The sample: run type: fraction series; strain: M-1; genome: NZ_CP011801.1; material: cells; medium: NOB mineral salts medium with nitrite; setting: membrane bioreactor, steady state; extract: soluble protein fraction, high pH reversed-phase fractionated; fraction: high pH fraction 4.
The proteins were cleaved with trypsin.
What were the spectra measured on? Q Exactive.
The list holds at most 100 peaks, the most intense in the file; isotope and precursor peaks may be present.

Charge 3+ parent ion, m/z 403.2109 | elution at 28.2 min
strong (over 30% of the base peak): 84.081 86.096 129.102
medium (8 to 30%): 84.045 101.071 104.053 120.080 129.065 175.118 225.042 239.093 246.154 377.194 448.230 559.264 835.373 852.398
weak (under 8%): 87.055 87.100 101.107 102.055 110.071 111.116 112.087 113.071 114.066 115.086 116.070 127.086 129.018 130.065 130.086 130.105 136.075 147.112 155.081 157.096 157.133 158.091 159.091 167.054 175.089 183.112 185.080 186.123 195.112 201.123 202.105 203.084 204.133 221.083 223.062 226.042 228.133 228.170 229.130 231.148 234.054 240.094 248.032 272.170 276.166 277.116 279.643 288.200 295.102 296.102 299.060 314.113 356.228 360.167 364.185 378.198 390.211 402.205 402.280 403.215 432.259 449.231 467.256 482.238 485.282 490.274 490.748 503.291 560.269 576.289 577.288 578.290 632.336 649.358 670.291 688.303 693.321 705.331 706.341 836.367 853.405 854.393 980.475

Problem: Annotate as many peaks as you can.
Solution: 175.118 -> y1 +R, 246.154 -> y2 +A, 377.194 -> y3 +M, 448.230 -> y4 +A, 576.289 -> y5 +Q, 705.331 -> y6 +E, 852.398 -> y7 +F, 490.748 -> y8++ +K, 129.065 -> b2 +AG, 228.133 -> b3 +V, 356.228 -> b4 +K, 503.291 -> b5 +F, 632.336 -> b6 +E, 158.091 -> y1-NH3, 229.130 -> y2-NH3, 360.167 -> y3-NH3, 559.264 -> y5-NH3, 688.303 -> y6-NH3, 835.373 -> y7-NH3, 482.238 -> y8-NH3++, 485.282 -> b5-H2O, 101.071 -> a2, 432.259 -> internal GVKF, 84.045 -> immonium E-H2O, 84.081 -> immonium K-NH3, 101.107 -> immonium K, 102.055 -> immonium E, 104.053 -> immonium M, 112.087 -> immonium R-NH3, 120.080 -> immonium F, 378.198 -> y3 isotope, 449.231 -> y4 isotope, 560.269 -> y5-NH3 isotope, 577.288 -> y5 isotope, 853.405 -> y7 isotope

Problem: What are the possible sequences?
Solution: AGVKFEQAMAR - 0.99

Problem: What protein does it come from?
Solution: Exodeoxyribonuclease 7 small subunit (xseB, A0A0K2GIV3), residues 2 to 12.

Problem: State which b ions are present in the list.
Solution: b2, b3, b4, b5 and b6.

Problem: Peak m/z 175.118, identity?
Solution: Assignment for m/z 175.118: y1, i.e. the last residue (R), charge 1+.